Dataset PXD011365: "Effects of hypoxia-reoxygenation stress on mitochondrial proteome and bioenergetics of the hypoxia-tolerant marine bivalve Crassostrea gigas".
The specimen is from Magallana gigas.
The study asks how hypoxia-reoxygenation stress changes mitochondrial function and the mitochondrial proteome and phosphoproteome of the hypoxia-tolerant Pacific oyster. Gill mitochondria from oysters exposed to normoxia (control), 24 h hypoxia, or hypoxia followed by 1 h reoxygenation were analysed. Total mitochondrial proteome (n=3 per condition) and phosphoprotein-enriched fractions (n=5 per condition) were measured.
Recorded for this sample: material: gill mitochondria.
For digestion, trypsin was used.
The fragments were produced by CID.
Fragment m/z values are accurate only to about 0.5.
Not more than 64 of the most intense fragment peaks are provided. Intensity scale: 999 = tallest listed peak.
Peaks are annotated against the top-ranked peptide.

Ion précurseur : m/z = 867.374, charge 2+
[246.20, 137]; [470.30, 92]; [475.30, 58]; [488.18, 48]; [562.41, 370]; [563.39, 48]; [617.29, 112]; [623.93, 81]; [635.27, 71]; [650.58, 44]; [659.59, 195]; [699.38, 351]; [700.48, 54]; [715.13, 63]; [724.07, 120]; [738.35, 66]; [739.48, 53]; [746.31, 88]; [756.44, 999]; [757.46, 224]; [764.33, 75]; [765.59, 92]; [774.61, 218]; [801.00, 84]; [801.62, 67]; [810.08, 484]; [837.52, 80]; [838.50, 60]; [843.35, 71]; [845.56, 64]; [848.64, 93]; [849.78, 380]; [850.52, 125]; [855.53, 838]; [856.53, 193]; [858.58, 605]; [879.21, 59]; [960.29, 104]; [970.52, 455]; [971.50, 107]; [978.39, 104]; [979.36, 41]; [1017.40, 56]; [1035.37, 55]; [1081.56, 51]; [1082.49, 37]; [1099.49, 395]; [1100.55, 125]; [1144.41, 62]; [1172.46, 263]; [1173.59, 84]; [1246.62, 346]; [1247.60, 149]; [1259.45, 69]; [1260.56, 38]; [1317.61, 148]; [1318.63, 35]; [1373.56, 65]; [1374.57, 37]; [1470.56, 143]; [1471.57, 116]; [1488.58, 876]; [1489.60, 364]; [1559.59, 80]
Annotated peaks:
- y2 +AR, 246.20
- y4 +ND, 475.30
- y5 +S, 562.41
- y6 +H, 699.38
- y7 +G, 756.44
- y8 +V, 855.53
- y9 +D, 970.52
- y10 +E, 1099.49
- y11 +F, 1246.62
- y11++, 623.93
- y12 +A, 1317.61
- y12++, 659.59
- y13++ +E, 724.07
- y14++ +T, 774.61
- y15++ +A, 810.08
- b5, 488.18
- b6 +F, 635.27
- b7 +E, 764.33
- b9 +DV, 978.39
- b10 +G, 1035.37
- b11 +H, 1172.46
- b12 +S, 1259.45
- b13 +N, 1373.56
- b14 +D, 1488.58
- b15 +A, 1559.59
- y7-H2O, 738.35
- y8-H2O, 837.52
- y10-H2O, 1081.56
- y14-H2O++, 765.59
- y15-H2O++, 801.00
- b5-H2O, 470.30
- b6-H2O, 617.29
- b7-H2O, 746.31
- b10-H2O, 1017.40
- b14-H2O, 1470.56
- precursor-H2O++, 858.58
- y5 13C, 563.39
- y6 13C, 700.48
- y7 13C, 757.46
- y8 13C, 856.53
- y9 13C, 971.50
- b9 13C, 979.36
- y10 13C, 1100.55
- b11 13C, 1173.59
- y11 13C, 1247.60
- b12 13C, 1260.56
- y12 13C, 1318.63
- b13 13C, 1374.57
- b14 13C, 1489.60
Ranked matches:
1) DATEAFEDVGHSNDAR 0.99
Mods: none; Molecular formula: C70H104N22O30; Theoretical neutral mass: 1732.7289 Da; Precursor neutral mass: 1732.733 Da; Order taken from the database: none